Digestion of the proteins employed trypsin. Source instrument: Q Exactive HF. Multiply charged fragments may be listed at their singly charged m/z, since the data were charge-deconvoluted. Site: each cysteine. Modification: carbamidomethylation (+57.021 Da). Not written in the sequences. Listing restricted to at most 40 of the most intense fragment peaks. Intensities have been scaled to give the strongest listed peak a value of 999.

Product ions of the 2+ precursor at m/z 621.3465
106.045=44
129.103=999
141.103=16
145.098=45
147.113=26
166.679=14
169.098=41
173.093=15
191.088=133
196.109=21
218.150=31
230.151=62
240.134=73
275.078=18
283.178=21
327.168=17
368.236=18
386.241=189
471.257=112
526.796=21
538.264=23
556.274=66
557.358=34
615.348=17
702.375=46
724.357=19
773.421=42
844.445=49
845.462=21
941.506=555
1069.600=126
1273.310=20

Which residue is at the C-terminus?
Residue: lysine (K).

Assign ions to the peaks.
[(147.113, "y1"), (218.150, "y2"), (386.241, "y4"), (615.348, "y6"), (702.375, "y7"), (773.421, "y8"), (844.445, "y9"), (941.506, "y10"), (471.257, "y10++"), (1069.600, "y11"), (173.093, "b2"), (129.103, "y1-H2O"), (526.796, "y11-NH3++"), (283.178, "b3-H2O"), (145.098, "a2"), (141.103, "internal PA-CO"), (169.098, "internal PA"), (230.151, "internal TK"), (240.134, "internal PAA"), (327.168, "internal TQP"), (556.274, "internal PAASTQ")]

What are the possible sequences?
ATKPAASTQPAAK
Match confidence: 0.99
Also possible: n/a

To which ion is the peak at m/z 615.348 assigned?
m/z 615.348, ion y6, the last 6 residues (TQPAAK), charge 1+.

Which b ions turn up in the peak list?
b2.

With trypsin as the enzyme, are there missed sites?
None present.